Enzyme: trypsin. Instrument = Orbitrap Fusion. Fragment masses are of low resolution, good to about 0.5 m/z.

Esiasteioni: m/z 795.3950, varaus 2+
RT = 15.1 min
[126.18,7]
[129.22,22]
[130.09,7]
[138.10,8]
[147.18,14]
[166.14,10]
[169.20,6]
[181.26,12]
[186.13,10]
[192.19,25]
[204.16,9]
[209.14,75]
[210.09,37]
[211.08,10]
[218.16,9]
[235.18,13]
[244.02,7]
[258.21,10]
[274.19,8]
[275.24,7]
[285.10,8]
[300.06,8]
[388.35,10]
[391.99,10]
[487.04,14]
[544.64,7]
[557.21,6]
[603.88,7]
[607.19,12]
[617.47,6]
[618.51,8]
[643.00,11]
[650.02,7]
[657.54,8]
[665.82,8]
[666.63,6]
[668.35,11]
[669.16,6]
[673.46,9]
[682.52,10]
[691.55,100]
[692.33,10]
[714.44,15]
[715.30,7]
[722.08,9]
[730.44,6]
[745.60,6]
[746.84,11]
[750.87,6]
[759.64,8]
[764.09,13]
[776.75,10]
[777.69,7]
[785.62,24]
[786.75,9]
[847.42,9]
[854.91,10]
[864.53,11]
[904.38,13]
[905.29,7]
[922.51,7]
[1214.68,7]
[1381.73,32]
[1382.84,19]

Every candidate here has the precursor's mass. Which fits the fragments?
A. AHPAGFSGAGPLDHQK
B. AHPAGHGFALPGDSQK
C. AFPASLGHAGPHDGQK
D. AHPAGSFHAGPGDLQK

Option D: AHPAGSFHAGPGDLQK. Matched b and y ions per candidate: 11 for A, 11 for B, 4 for C and 16 for D.

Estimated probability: 99%
Peak labels:
mz,ion
147.18,y1
275.24,y2
388.35,y3
657.54,y6
714.44,y7
922.51,y9
643.00,y13^2
1381.73,y14
691.55,y14^2
209.14,b2
668.35,b7
129.22,y1-18
258.21,y2-17
682.52,y14-18^2
750.87,y15-18^2
181.26,a2
669.16,b7 M+1
715.30,y7 M+1
1382.84,y14 M+1